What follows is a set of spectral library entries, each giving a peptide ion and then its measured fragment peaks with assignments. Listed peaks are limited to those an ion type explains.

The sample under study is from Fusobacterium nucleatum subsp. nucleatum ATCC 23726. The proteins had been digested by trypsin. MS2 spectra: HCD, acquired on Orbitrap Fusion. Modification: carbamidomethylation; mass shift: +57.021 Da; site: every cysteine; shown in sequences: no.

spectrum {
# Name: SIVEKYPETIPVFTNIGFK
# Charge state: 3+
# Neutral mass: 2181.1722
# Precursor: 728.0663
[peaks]
169.134	50 internal PV-CO
173.129	54 a(2)
197.129	26 internal PV
200.140	5 internal NI-CO
201.124	27 b(2)
227.103	4 internal PE
228.135	4 internal NI
229.119	5 internal VE
240.135	7 internal EK-H2O
258.146	5 internal EK
294.182	5 y(2)
300.193	8 b(3)
310.142	7 internal PET-H2O
328.153	8 internal PET
344.198	7 internal PVF
351.205	16 y(3)
357.213	6 internal VEK
363.168	7 internal FTN
390.169	5 internal YPE
411.224	3 b(4)-H2O
421.211	4 internal EKY
429.238	8 b(4)
441.238	7 internal PETI
445.245	4 internal PVFT
464.288	13 y(4)
476.252	4 internal FTNI
511.789	23 y(9)++
515.267	4 b(9)-H2O++
520.279	10 internal VEKY
557.329	7 b(5)
559.291	13 internal PVFTN
578.331	13 y(5)
662.345	3 y(6)-NH3
672.373	12 internal PVFTNI
679.378	23 y(6)
692.400	4 a(6)
702.381	8 b(6)-H2O
720.393	30 b(6)
808.434	4 y(7)-H2O
826.447	85 y(7)
925.513	29 y(8)
946.490	6 b(8)
1004.550	5 y(9)-H2O
1005.541	6 y(9)-NH3
1019.545	4 a(9)
1022.566	100 y(9)
1029.524	18 b(9)-H2O
1047.536	21 b(9)
1142.606	4 b(10)-H2O
1160.612	9 b(10)
1462.782	5 y(13)
}
Reliability: 0.99